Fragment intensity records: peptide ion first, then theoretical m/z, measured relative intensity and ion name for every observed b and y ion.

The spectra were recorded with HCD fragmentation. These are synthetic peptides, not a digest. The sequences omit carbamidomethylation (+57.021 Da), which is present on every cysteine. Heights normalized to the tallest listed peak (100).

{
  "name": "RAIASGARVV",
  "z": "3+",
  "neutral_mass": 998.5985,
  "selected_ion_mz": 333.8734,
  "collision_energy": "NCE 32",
  "ms2": [[118.086, 6, "y1"], [217.155, 5, "y2"], [228.146, 63, "b2"], [294.677, 2, "y6 2+"], [341.230, 100, "b3"], [373.256, 16, "y3"], [392.233, 6, "b8 2+"], [412.267, 53, "b4"], [444.293, 33, "y4"], [501.314, 86, "y5"], [556.320, 4, "b6"], [588.346, 51, "y6"], [659.383, 6, "y7"]]
}

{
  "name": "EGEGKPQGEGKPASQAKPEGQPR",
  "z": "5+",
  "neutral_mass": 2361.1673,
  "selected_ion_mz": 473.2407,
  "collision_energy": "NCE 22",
  "ms2": [[175.119, 1, "y1"], [187.071, 23, "b2"], [272.172, 14, "y2"], [316.114, 1, "b3"], [337.517, 1, "y9 3+"], [342.177, 19, "y6 2+"], [366.528, 1, "y10 3+"], [400.230, 1, "y3"], [406.225, 2, "y7 2+"], [422.558, 20, "y12 3+"], [441.743, 8, "y8 2+"], [457.252, 3, "y4"], [484.264, 41, "y14 3+"], [505.773, 5, "y9 2+"], [527.278, 19, "y15 3+"], [546.285, 100, "y16 3+"], [549.289, 4, "y10 2+"], [584.807, 2, "y11 2+"], [586.294, 1, "y5"], [588.971, 5, "y17 3+"], [621.322, 25, "y18 3+"], [633.333, 19, "y12 2+"], [683.347, 12, "y6"]]
}

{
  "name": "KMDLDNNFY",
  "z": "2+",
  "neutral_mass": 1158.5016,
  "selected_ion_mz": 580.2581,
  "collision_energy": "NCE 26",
  "ms2": [[182.081, 80, "y1"], [260.143, 5, "b2"], [302.144, 2, "b5 2+"], [329.150, 23, "y2"], [375.170, 8, "b3"], [416.187, 24, "b7 2+"], [443.193, 1, "y3"], [488.254, 16, "b4"], [489.721, 12, "b8 2+"], [557.235, 1, "y4"], [603.281, 15, "b5"], [717.324, 18, "b6"], [785.346, 1, "y6"], [831.367, 100, "b7"], [900.373, 1, "y7"], [978.435, 51, "b8"]]
}

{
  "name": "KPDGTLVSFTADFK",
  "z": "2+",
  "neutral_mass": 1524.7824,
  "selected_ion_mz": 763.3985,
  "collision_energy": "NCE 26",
  "ms2": [[147.113, 21, "y1"], [226.155, 30, "b2"], [294.181, 100, "y2"], [341.182, 22, "b3"], [398.203, 3, "b4"], [409.208, 12, "y3"], [480.245, 9, "y4"], [499.251, 8, "b5"], [523.779, 2, "b10 2+"], [559.298, 1, "b11 2+"], [581.293, 10, "y5"], [612.335, 12, "b6"], [616.812, 9, "b12 2+"], [690.346, 7, "b13 2+"], [699.351, 51, "y13 2+"], [711.404, 22, "b7"], [728.361, 8, "y6"], [798.436, 7, "b8"], [815.393, 31, "y7"], [914.462, 20, "y8"], [945.504, 8, "b9"], [1027.546, 12, "y9"], [1046.552, 6, "b10"], [1117.589, 8, "b11"], [1128.594, 4, "y10"], [1185.615, 30, "y11"], [1232.616, 75, "b12"], [1300.642, 32, "y12"], [1379.684, 17, "b13"], [1397.695, 35, "y13"]]
}

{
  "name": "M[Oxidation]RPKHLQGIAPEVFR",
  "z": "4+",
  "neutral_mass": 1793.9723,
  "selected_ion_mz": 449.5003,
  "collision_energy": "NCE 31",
  "ms2": [[175.119, 28, "y1"], [177.102, 4, "b4 3+"], [201.102, 1, "b3 2+"], [211.132, 1, "y3 2+"], [304.144, 6, "b2"], [322.187, 42, "y2"], [324.179, 80, "y5 2+"], [359.698, 2, "y6 2+"], [390.221, 4, "b6 2+"], [421.256, 83, "y3"], [454.250, 10, "b7 2+"], [482.761, 35, "b8 2+"], [539.303, 47, "b9 2+"], [550.298, 63, "y4"], [574.821, 100, "b10 2+"], [623.348, 2, "b11 2+"], [647.351, 56, "y5"], [666.350, 3, "b5"], [687.869, 10, "b12 2+"], [718.388, 4, "y6"], [779.435, 1, "b6"], [907.493, 2, "b7"], [964.515, 1, "b8"]]
}

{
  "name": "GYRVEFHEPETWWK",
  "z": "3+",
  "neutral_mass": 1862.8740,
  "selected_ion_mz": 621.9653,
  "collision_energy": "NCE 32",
  "ms2": [[147.113, 34, "y1"], [221.092, 2, "b2"], [260.139, 3, "y3 2+"], [333.192, 37, "y2"], [376.690, 1, "b6 2+"], [377.193, 7, "b3"], [423.711, 28, "y6 2+"], [445.219, 99, "b7 2+"], [476.262, 3, "b4"], [488.232, 2, "y7 2+"], [509.741, 88, "b8 2+"], [519.271, 12, "y3"], [556.762, 6, "y8 2+"], [558.267, 8, "b9 2+"], [605.304, 45, "b5"], [620.319, 20, "y4"], [622.788, 18, "b10 2+"], [630.296, 4, "y9 2+"], [673.312, 23, "b11 2+"], [744.351, 7, "y11 2+"], [749.362, 11, "y5"], [752.373, 83, "b6"], [766.352, 6, "b12 2+"], [846.414, 100, "y6"], [859.392, 1, "b13 2+"], [889.432, 26, "b7"], [975.457, 14, "y7"], [1018.474, 38, "b8"], [1112.516, 2, "y8"], [1244.569, 1, "b10"], [1345.617, 1, "b11"], [1531.696, 1, "b12"]]
}

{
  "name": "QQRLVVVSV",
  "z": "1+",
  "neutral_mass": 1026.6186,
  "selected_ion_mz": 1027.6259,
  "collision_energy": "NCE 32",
  "ms2": [[257.124, 21, "b2"], [413.226, 71, "b3"], [526.310, 28, "b4"], [625.378, 49, "b5"], [724.446, 55, "b6"], [771.509, 32, "y7"], [823.515, 76, "b7"], [899.567, 16, "y8"], [910.547, 100, "b8"]]
}

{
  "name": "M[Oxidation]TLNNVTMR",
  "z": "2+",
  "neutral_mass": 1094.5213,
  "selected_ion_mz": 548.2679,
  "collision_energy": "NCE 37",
  "ms2": [[175.119, 33, "y1"], [249.090, 39, "b2"], [306.159, 14, "y2"], [362.174, 8, "b3"], [407.207, 49, "y3"], [506.276, 23, "y4"], [620.318, 42, "y5"], [734.361, 100, "y6"], [847.445, 76, "y7"], [948.493, 21, "y8"]]
}